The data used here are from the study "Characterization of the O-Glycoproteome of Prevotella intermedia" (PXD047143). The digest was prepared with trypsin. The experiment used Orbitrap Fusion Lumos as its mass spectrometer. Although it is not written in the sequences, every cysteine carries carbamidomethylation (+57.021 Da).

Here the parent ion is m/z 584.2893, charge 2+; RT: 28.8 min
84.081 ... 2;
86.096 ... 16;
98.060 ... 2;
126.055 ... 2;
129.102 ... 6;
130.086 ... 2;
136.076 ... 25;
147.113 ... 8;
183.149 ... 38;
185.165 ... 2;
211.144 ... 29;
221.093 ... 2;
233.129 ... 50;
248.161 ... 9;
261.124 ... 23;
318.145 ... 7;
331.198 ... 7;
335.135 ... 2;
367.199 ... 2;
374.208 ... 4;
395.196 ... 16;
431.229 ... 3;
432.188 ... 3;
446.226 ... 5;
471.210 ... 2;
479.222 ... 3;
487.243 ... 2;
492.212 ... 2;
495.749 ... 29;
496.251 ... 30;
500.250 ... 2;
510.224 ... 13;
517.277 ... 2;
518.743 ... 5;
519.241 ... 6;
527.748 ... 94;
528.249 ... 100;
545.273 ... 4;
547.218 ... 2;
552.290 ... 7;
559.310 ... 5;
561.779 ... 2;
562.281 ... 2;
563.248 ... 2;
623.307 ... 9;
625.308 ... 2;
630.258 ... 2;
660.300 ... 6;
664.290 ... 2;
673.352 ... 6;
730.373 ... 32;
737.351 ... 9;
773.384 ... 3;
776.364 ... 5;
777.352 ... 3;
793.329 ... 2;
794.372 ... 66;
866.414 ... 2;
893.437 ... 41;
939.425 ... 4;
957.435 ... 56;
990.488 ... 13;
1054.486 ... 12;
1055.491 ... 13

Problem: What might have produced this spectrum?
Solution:
* LPYGNLDM(ox)TK | 99%

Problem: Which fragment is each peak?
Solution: 147.113 = y1, 248.161 = y2, 395.196 = y3, 510.224 = y4, 623.307 = y5, 737.351 = y6, 794.372 = y7, 957.435 = y8, 479.222 = y8²⁺, 1054.486 = y9, 527.748 = y9²⁺, 211.144 = b2, 374.208 = b3, 431.229 = b4, 545.273 = b5, 773.384 = b7, 129.102 = y1-H2O, 130.086 = y1-NH3, 331.198 = y3-CH4SO, 446.226 = y4-CH4SO, 492.212 = y4-H2O, 559.310 = y5-CH4SO, 673.352 = y6-CH4SO, 730.373 = y7-CH4SO, 776.364 = y7-H2O, 777.352 = y7-NH3, 893.437 = y8-CH4SO, 939.425 = y8-H2O, 990.488 = y9-CH4SO, 495.749 = y9-CH4SO²⁺, 518.743 = y9-H2O²⁺, 528.249 = b5-NH3, 183.149 = a2, 517.277 = a5, 552.290 = p-CH4SO²⁺, 221.093 = internal YG, 233.129 = internal PY-CO, 261.124 = internal PY, 318.145 = internal PYG, 335.135 = internal YGN, 432.188 = internal PYGN, 660.300 = internal PYGNLD, 84.081 = Imm-K-NH3, 86.096 = Imm-L/I, 136.076 = Imm-Y, 496.251 = y9-CH4SO²⁺ M+1, 519.241 = y9-H2O²⁺ M+1, 1055.491 = y9 M+1